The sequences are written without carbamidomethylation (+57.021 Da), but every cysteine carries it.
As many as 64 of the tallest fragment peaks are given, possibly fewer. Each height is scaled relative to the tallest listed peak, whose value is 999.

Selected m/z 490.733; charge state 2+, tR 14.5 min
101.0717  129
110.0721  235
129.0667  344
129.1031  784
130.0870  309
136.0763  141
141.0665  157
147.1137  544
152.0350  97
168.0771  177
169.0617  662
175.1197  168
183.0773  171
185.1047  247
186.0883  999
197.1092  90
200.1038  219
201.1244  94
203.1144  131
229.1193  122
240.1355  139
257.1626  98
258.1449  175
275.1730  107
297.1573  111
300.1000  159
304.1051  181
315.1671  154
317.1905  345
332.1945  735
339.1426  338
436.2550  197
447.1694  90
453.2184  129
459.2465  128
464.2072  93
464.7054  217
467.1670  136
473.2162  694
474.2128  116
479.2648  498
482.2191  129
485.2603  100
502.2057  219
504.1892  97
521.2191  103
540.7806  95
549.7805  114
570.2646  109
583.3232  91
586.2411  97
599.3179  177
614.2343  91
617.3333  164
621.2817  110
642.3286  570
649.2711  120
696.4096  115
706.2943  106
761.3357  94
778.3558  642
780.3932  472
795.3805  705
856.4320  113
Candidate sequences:
* GQH(ox)YFGQK - 0.90
Modifications: oxidation on H3
Monoisotopic mass: 979.4512 Da
Cleavages seen: 6 of 7
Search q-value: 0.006
Protein's organism: Homo sapiens
Precursor neutral mass: 979.451 Da
Interpreted peaks: b2 186.0883; y1-H2O 129.1031; y3 332.1945; y6 795.3805; b2-NH3 169.0617; y6-NH3 778.3558; y5 642.3286; y1 147.1137; y4 479.2648; b3 339.1426; y1-NH3 130.0870; Imm-H 110.0721; b4 502.2057; b2-H2O 168.0771; y2-NH3 258.1449; y3-NH3 315.1671; Imm-Y 136.0763; y4++ 240.1355; Imm-Q 101.0717; precursor-NH3++ 482.2191; b5 649.2711; a4 474.2128; a5 621.2817; y2 275.1730; b6 706.2943; int(H(ox)YFG) 521.2191; y2-H2O 257.1626

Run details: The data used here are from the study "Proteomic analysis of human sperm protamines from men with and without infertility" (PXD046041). Sample: Homo sapiens. Recorded for this sample: material: sperm; extract: acid-extracted protamines, gel bands of protamine 1 and 2. Protease for the digest: trypsin. The experiment used Orbitrap Fusion Lumos as its mass spectrometer.